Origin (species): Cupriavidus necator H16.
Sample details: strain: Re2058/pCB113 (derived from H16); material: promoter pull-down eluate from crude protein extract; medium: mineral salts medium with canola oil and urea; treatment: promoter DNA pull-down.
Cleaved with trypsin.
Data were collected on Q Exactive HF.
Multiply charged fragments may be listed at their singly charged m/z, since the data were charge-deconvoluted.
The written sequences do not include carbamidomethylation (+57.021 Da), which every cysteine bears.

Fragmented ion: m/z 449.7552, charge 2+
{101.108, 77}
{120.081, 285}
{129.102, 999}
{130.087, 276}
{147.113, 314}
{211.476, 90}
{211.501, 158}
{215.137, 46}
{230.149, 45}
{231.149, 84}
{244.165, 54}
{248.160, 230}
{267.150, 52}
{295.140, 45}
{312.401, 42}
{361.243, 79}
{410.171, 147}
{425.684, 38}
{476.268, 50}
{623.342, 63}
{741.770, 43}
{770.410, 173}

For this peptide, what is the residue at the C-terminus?
It is lysine (K).

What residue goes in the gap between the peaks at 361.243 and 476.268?
The two peaks differ by 115.025; this matches aspartate (D), residue mass 115.027.

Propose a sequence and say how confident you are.
KFFDITK
Confidence: high, 99%

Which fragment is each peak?
101.108  a1
120.081  imm F
129.102  y1-H2O
130.087  y1-NH3
147.113  y1
215.137  IT internal
230.149  y2-H2O
248.160  y2
361.243  y3
410.171  FFD internal
476.268  y4
623.342  y5
770.410  y6

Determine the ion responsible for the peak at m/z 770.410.
Peak m/z 770.410 -> y6: the last 6 residues (FFDITK), charge 1+.